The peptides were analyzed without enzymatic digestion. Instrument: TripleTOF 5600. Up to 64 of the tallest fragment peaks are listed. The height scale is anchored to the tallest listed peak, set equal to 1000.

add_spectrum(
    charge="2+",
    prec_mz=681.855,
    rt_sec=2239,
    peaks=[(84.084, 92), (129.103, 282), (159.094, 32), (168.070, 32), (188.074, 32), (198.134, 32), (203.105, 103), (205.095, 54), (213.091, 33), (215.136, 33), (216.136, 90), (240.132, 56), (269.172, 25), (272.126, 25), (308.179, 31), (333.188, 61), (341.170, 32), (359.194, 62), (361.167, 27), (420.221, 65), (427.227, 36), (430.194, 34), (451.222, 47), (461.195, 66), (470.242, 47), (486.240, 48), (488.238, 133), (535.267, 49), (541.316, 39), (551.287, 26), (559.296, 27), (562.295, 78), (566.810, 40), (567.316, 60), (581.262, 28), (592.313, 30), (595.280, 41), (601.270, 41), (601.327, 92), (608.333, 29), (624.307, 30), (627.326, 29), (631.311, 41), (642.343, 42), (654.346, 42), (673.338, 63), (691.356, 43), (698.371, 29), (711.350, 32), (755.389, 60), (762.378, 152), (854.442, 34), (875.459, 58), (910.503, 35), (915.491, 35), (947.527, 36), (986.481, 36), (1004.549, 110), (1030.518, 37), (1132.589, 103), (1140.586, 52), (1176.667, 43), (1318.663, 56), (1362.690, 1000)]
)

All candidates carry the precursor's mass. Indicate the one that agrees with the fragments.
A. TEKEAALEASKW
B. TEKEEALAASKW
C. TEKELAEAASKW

C, TEKELAEAASKW. Number of matched b and y ions: 9 for A, 10 for B and 12 for C.

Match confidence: firm
Ion assignments: y1+ = 205.095, y2+ = 333.188, y3+ = 420.221, y5+ = 562.295, y7+ = 762.378, y8+ = 875.459, y10+ = 1132.589, y10++ = 566.810, b3+ = 359.194, b4+ = 488.238, b5+ = 601.327, b10+ = 1030.518, y9-H2O+ = 986.481, b2-H2O+ = 213.091, b6-H2O+ = 654.346, b8-H2O+ = 854.442, b11-H2O+ = 1140.586, a2+ = 203.105, parent-NH3++ = 673.338, parent+ = 1362.690, AEA internal = 272.126, imm(W) = 159.094